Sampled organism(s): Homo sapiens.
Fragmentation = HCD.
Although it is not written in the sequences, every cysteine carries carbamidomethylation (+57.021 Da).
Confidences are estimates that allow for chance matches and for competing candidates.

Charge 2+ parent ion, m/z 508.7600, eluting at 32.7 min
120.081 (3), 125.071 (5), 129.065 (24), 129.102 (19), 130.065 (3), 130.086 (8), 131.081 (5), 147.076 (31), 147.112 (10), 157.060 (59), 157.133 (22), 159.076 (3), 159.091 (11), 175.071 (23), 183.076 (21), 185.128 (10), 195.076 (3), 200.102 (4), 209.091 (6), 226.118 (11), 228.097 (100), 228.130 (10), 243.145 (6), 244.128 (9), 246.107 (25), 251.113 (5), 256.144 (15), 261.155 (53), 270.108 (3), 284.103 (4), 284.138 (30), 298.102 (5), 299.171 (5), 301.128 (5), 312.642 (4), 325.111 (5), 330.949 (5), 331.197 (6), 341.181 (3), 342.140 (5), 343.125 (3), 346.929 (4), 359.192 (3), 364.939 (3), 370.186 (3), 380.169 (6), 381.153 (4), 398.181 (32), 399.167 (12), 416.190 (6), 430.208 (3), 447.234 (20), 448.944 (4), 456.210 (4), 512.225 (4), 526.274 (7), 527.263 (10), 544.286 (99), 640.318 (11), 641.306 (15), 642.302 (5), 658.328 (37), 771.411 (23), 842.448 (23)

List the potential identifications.
SSALNPWNK
Reliability: secure
Not ruled out: none

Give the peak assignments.
147.112 → y1 +K
261.155 → y2 +N
447.234 → y3 +W
544.286 → y4 +P
658.328 → y5 +N
771.411 → y6 +L
842.448 → y7 +A
175.071 → b2 +SS
246.107 → b3 +A
359.192 → b4 +L
129.102 → y1-H2O
130.086 → y1-NH3
243.145 → y2-H2O
244.128 → y2-NH3
430.208 → y3-NH3
526.274 → y4-H2O
527.263 → y4-NH3
641.306 → y5-NH3
157.060 → b2-H2O
228.097 → b3-H2O
341.181 → b4-H2O
456.210 → b5-NH3
147.076 → a2
331.197 → a4
131.081 → int. SA-CO
157.133 → int. AL-CO
159.076 → int. SA
185.128 → int. AL
256.144 → int. PW-CO
284.138 → int. PW
299.171 → int. ALN
301.128 → int. WN
398.181 → int. NPW
512.225 → int. NPWN
159.091 → Imm-W

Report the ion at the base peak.
The peak at m/z 228.097 comes from b3-H2O, that is, the first 3 residues (SSA), charge 1+ after loss of water.